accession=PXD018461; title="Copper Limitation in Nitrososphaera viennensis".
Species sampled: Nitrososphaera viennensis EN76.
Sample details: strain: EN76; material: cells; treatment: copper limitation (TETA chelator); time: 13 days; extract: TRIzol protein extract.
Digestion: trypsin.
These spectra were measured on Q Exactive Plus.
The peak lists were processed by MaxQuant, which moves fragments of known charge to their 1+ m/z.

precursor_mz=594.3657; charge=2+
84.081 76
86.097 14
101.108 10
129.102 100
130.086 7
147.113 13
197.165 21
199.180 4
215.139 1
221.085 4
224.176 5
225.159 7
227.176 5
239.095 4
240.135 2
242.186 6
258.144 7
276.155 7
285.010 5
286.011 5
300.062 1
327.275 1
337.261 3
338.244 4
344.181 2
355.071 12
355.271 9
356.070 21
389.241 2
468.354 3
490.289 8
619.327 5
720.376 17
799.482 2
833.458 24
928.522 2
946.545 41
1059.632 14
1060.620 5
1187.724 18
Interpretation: KLILTETLEK, secure, 99%
Modified residues: none; Formula: C54H98N12O17; Precursor mass error: -0.4 ppm; Backbone bonds with an ion: 9 of 9; Protein match: DNA-directed RNA polymerase subunit Rpo4 (rpoF, A0A060HPQ3); Residues: 90-99; Order not shown by the fragments: none
Peak identities: 84.081 imm K-17; 86.097 imm L/I; 101.108 a1; 129.102 y1-18; 130.086 y1-17; 147.113 y1; 199.180 int. LI-28; 215.139 int. LT; 224.176 b2-18; 225.159 b2-17; 227.176 int. LI; 242.186 b2; 258.144 y2-18; 276.155 y2; 327.275 a3; 337.261 b3-18; 338.244 b3-17; 344.181 int. LTE; 355.271 b3; 389.241 y3; 468.354 b4; 490.289 y4; 619.327 y5; 720.376 y6; 799.482 b7; 833.458 y7; 928.522 y8-18; 946.545 y8; 1059.632 y9; 1187.724 precursor